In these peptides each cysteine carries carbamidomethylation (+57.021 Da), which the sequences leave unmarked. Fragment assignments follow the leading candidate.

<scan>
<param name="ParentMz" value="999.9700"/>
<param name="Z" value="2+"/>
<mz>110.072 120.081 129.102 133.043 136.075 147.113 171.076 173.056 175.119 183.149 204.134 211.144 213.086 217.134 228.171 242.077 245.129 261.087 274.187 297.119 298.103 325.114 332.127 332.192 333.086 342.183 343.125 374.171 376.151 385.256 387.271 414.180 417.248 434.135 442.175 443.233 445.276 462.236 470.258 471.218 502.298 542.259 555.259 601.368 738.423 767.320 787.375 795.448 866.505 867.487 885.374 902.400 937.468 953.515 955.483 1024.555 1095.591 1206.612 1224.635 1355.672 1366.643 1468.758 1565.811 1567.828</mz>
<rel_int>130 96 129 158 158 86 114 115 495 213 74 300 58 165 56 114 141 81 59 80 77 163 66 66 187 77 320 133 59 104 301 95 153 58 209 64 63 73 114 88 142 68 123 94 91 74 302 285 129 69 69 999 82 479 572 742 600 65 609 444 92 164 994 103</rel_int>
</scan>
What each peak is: y1 = 175.119, y2 = 274.187, y3 = 387.271, y4 = 502.298, y5 = 601.368, y6 = 738.423, y7 = 795.448, y9 = 953.515, y10 = 1024.555, y11 = 1095.591, y12 = 1224.635, y13 = 1355.672, y14 = 1468.758, y15 = 1565.811, b2 = 173.056, b3 = 333.086, b4 = 434.135, y12-H2O = 1206.612, internal-PL-CO = 183.149, internal-PL = 211.144, internal-LM = 245.129, internal-MEA = 332.127, internal-PLM = 342.183, internal-TPLM = 443.233, imm H = 110.072, imm C(cam) = 133.043
Interpretation: GDCTPLMEAASAGHVDIVR (confidence 0.99)
PTMs: only the fixed ones; Molecular formula: C82H135N25O29S2; Calculated monoisotopic mass: 1997.9299 Da; Precursor error: -2.2 ppm; Explained intensity: 56%; Cleavages seen: 16 of 18; Measured neutral mass: 1997.925 Da

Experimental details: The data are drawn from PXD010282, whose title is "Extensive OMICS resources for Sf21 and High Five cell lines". Species listed for the study: Spodoptera frugiperda and Trichoplusia ni. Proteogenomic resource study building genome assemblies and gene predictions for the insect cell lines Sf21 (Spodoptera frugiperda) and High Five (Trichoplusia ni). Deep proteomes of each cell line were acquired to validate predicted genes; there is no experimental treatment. Experimental condition: strain: Sf21; material: cells; extract: tryptic peptides, high pH reversed-phase prefractionated; method: MaxQuant Andromeda peak list, HCD FTMS. The protease used was trypsin. These are deconvoluted peaks, so an ion of higher charge, the precursor included, can appear at its 1+ m/z.